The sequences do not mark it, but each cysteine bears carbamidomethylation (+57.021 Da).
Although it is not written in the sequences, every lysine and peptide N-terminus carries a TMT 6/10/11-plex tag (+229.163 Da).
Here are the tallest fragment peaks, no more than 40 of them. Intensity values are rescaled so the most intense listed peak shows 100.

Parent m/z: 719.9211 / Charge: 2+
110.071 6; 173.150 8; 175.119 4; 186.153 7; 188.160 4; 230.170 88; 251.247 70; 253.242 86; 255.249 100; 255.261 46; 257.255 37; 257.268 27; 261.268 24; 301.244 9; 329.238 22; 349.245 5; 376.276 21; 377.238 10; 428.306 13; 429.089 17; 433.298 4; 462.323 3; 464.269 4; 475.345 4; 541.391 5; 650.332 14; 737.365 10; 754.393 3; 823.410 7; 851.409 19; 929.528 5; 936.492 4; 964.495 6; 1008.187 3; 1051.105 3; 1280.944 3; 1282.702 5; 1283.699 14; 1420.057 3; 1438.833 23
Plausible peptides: {"FSADSNLVK": "90%"}
Formula: C59[13C]8H109N13[15N]2O19 | Monoisotopic mass: 1437.8233 Da | Precursor error: +3.0 ppm | Matched intensity: 29% | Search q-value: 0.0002 | Protein: Adhesion G protein-coupled receptor E5 (A0A3Q2DKH2) | Protein positions: 178-186 | Species: Cyprinodon variegatus | Residues the ladder does not order: A3-D4
Assignments: 230.170 (whole tag), 1438.833 (precursor), 376.276 (y1), 851.409 (b6), 650.332 (b4), 377.238 (b1), 737.365 (b5), 823.410 (a6), 964.495 (b7), 349.245 (a1), 475.345 (y2), 936.492 (a7), 464.269 (b2)

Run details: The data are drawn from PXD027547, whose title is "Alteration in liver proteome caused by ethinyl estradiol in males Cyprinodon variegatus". Sample: Cyprinodon variegatus. The study asks how the synthetic estrogen ethinyl estradiol changes the liver proteome of adult male sheepshead minnow. Fish were exposed to 100 ng/L ethinyl estradiol or a DMSO solvent control for 7 days. Five pools per treatment, each of three fish, were labelled in one TMT10-plex set and split into 8 fractions. Sample conditions: run type: fraction series; material: liver; sex: male; TMT mix: 5 ethinyl estradiol 100 ng/L pools and 5 solvent control (DMSO) pools; time: 7 days exposure. Cleavage enzyme: trypsin. Data acquired on LTQ Orbitrap Elite.